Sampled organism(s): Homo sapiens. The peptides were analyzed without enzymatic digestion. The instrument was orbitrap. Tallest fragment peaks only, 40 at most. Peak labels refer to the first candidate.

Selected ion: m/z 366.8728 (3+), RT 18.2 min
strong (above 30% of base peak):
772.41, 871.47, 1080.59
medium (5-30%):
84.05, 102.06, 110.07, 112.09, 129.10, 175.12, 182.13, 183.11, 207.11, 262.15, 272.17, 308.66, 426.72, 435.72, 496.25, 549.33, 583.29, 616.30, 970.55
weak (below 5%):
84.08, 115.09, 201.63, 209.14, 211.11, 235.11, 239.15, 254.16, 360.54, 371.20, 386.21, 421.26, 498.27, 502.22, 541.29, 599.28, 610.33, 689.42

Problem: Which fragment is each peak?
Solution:
- 84.05: immonium E-H2O
- 102.06: immonium E
- 112.09: immonium R-NH3
- 175.12: y_1
- 211.11: b_2-NH3
- 262.15: y_2
- 308.66: y_5++
- 502.22: y_4-NH3
- 599.28: y_5-NH3
- 616.30: y_5
- 772.41: y_6
- 871.47: y_7
- 970.55: y_8

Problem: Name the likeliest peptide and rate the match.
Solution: QVVRPQESR
Confidence: 0.99

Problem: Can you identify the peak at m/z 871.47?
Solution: mz=871.47; ion=y_7; description=the last 7 residues (VRPQESR), charge 1+

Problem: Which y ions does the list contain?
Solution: y1, y2, y5, y6, y7 and y8.

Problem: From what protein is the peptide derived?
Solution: Zinc finger CCCH domain-containing protein 13 (ZC3H13, Q5T200), residues 866 to 874.

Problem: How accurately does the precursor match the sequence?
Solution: The calculated m/z is 366.8720, so the error is +2.2 ppm.